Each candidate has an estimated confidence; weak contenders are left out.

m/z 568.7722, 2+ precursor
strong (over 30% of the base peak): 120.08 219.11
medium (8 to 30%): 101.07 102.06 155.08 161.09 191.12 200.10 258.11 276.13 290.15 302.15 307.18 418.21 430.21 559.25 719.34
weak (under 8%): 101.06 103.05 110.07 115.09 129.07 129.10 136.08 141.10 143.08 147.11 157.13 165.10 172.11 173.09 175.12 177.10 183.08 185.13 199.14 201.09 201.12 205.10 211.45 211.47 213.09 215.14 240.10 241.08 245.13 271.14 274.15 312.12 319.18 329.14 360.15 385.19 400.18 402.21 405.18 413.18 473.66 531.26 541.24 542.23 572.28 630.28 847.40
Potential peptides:
#1 FAAQPGFQEAA, probability 99%
Modified residues: none; Calculated monoisotopic mass: 1135.5298 Da; Intensity explained: 77%; Backbone bonds with an ion: 5 of 10; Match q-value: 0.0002; Source protein: Acyl-CoA dehydrogenase (H16_A1068, Q0KCR2); Location: 362-372; Species: Cupriavidus necator; Order not shown by the fragments: F1-A2, P5-G6, F7-E9
Labelled peaks:
ion	m/z
y2	161.09
b2	219.11
b3	290.15
b4	418.21
b6	572.28
y2-H2O	143.08
y4-H2O	400.18
a2	191.12
internal PG	155.08
internal AQ-CO	172.11
internal EA-CO	173.09
internal GF-CO	177.10
internal EA-H2O	183.08
internal AQ	200.10
internal EA	201.09
internal GF	205.10
internal QE-H2O	240.10
internal QE	258.11
internal AAQ	271.14
internal FQ	276.13
internal PGF	302.15
internal QEA	329.14
internal FQE	405.18
internal QPGF	430.21
internal PGFQE	559.25
internal PGFQEA	630.28
imm. Q	101.07
imm. E	102.06
imm. F	120.08

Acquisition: Sample species: Cupriavidus necator H16. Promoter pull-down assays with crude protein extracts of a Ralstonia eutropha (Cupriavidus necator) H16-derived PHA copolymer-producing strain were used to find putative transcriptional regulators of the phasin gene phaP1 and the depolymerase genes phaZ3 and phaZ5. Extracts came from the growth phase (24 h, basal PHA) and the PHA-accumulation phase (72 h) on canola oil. Sample conditions: strain: Re2058/pCB113 (derived from H16); material: promoter pull-down eluate from crude protein extract; medium: mineral salts medium with canola oil and urea; treatment: promoter DNA pull-down. Proteolysis: trypsin. Spectra were acquired on Q Exactive HF. Charge deconvolution was applied to those fragments whose charge was readable.